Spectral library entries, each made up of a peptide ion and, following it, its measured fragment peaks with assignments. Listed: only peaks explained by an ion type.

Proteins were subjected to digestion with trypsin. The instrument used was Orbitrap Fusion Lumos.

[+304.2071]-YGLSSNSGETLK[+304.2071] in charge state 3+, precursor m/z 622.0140
202.082 6 int(SN)
256.092 2 int(SGE-H2O)
271.103 3 int(SSN-H2O)
274.103 3 int(SGE)
282.705 2 y2++
288.118 2 int(GET)
289.114 2 int(SSN)
305.214 7 whole tag
375.150 2 int(SGET)
440.283 4 a1
451.319 100 y1
468.277 13 b1
525.298 26 b2
564.403 39 y2
610.392 7 a3
638.382 42 b3
665.451 25 y3
707.403 8 b4-H2O
725.414 27 b4
784.450 3 a5
812.446 14 b5
833.504 3 y5-H2O
851.514 7 y5
898.492 2 a6
908.477 2 b6-H2O
926.489 13 b6
938.547 2 y6
985.528 1 a7
1013.519 4 b7
1052.531 1 b8-H2O
1053.525 2 b8-NH3
1070.545 4 b8
1171.589 1 a9
1182.565 1 b9-NH3
1199.585 3 b9
1282.629 2 b10-H2O
Reliability: almost certain

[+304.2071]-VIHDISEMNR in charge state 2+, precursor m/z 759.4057
175.119 12 y1
251.150 2 int(IH)
253.092 4 int(HD)
272.134 5 y2-NH3
289.161 3 y2
305.214 13 whole tag
366.174 7 y6-H2O++
376.288 20 a1
403.174 4 y3-NH3
404.282 57 b1
420.202 22 y3
441.770 8 b5++
476.281 15 b6-H2O++
485.288 7 b6++
489.371 3 a2
501.227 3 y8++
517.366 29 b2
540.803 13 b7-H2O++
549.243 3 y4
549.807 13 b7++
615.331 6 b8++
626.429 4 a3
636.275 12 y5
654.425 11 b3
731.352 3 y6-H2O
749.359 100 y6
750.397 6 parent-H2O++
750.892 14 parent-NH3++
769.452 34 b4
847.359 4 y7-NH3
864.386 21 y7
882.535 6 b5
969.573 3 b6
984.417 4 y8-NH3
1001.443 34 y8
1080.602 2 b7-H2O
1097.501 2 y9-NH3
1098.612 6 b7
1114.528 47 y9
Reliability: almost certain

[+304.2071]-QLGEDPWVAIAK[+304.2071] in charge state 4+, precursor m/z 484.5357
305.215 15 whole tag
433.272 100 b1
451.320 69 y1
522.358 92 y2
635.442 25 y3
706.479 26 y4
847.453 45 b5
Reliability: almost certain